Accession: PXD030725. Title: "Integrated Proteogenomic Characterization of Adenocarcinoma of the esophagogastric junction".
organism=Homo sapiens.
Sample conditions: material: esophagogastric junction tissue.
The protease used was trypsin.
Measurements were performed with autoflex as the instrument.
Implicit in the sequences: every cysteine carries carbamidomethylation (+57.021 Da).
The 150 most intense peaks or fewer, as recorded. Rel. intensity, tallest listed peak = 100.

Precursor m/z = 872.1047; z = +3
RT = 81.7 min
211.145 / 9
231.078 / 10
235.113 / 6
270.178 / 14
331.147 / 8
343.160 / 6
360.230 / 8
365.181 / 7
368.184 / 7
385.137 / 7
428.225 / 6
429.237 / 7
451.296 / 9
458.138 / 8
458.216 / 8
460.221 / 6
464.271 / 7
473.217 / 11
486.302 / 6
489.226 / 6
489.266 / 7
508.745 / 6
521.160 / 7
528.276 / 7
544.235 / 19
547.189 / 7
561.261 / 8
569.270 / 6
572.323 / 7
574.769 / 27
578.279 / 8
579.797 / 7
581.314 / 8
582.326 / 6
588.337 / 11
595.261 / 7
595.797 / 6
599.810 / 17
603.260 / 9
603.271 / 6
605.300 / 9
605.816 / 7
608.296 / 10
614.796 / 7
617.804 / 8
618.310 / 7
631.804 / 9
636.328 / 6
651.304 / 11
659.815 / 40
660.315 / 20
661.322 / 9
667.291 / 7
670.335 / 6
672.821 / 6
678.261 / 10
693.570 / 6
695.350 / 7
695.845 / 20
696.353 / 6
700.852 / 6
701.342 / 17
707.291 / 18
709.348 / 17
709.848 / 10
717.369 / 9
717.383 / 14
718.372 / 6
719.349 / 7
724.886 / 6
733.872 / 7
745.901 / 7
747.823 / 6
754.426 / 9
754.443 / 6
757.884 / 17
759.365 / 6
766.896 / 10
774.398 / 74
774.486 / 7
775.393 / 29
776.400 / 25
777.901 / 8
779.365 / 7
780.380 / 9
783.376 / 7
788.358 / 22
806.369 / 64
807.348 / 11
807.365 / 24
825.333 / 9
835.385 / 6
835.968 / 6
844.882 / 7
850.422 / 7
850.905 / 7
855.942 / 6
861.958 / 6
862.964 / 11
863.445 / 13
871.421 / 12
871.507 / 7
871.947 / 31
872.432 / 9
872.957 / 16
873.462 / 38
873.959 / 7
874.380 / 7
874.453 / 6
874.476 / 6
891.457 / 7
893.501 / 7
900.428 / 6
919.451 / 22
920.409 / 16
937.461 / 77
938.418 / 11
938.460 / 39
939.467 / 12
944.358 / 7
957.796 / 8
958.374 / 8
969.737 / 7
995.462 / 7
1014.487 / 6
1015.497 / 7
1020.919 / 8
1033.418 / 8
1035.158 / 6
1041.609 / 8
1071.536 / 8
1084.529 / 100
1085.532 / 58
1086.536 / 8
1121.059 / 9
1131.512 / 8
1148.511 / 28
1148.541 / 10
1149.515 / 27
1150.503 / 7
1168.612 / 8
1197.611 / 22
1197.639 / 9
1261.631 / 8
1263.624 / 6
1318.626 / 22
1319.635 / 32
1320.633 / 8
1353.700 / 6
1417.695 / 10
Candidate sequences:
1) EREEYVLNDIGVIFYGEVNDIK	0.99
PTMs: none
Elemental formula: C118H180N28O39
Backbone bonds with an ion: 14 of 21
Source protein: Coagulation factor XIII A chain (F13A1, P00488)
Location: 201-222
Protein's organism: Homo sapiens
Fragment matches: 489.266 (y4), 588.337 (y5 +V), 717.383 (y6 +E), 774.398 (y7 +G), 937.461 (y8 +Y), 1084.529 (y9 +F), 1197.611 (y10 +I), 1353.700 (y12 +GV), 544.235 (b4), 707.291 (b5 +Y), 806.369 (b6 +V), 919.451 (b7 +L), 1148.511 (b9 +ND), 574.769 (b9++), 1318.626 (b11 +IG), 659.815 (b11++), 1417.695 (b12 +V), 709.348 (b12++), 724.886 (y13-H2O++), 788.358 (b6-H2O), 651.304 (b11-NH3++), 891.457 (a7), 343.160 (int LND), 360.230 (int VIF), 660.315 (b11++ 13C), 709.848 (b12++ 13C), 807.365 (b6 13C), 938.460 (y8 13C), 939.467 (y8 13C2), 1085.532 (y9 13C), 1086.536 (y9 13C2), 1149.515 (b9 13C), 1319.635 (b11 13C), 1320.633 (b11 13C2)